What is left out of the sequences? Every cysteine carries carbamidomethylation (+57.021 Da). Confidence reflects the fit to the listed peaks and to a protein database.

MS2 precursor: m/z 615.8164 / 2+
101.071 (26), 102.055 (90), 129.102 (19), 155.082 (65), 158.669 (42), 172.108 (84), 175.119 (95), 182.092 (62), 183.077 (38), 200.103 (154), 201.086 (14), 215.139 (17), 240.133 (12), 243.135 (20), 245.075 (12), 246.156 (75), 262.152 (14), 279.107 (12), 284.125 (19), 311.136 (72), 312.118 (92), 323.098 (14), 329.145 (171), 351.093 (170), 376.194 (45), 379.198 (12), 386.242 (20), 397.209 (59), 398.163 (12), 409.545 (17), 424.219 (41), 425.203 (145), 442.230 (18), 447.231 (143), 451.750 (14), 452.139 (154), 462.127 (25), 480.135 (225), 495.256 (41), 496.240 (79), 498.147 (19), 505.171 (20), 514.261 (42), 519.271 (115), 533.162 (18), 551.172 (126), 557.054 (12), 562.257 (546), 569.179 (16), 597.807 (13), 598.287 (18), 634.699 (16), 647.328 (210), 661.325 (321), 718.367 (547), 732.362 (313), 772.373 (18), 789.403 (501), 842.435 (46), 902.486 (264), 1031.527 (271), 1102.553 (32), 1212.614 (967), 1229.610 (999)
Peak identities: imm. Q at 101.071 | imm. E at 102.055 | a2 at 172.108 | y1 at 175.119 | b2-H2O at 182.092 | b2-NH3 at 183.077 | b2 at 200.103 | b3-H2O at 311.136 | b3-NH3 at 312.118 | b3 at 329.145 | b4-H2O at 424.219 | b4-NH3 at 425.203 | b4 at 442.230 | y8++ at 451.750 | b5-H2O at 495.256 | b5-NH3 at 496.240 | y6 at 718.367 | b7 at 772.373 | y7 at 789.403 | y8 at 902.486 | y9 at 1031.527
Interpretation: AQELAVCGQVR
Probability correct: 0.45
Other candidates: AQELVACGQVR (0.25)
Two adjacent residues could be the other way round.
Measured neutral mass: 1229.618 Da

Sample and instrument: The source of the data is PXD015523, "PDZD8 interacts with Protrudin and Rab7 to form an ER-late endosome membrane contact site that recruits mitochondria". The sample comes from Homo sapiens. Sample conditions: strain: HCT116; material: cells; treatment: DSP crosslinking; extract: immunoprecipitation, on-bead tryptic digest. The proteins were cleaved with trypsin. What were the spectra measured on? Q Exactive Plus. Fragments with a clear isotope pattern were recalculated as singly charged ions.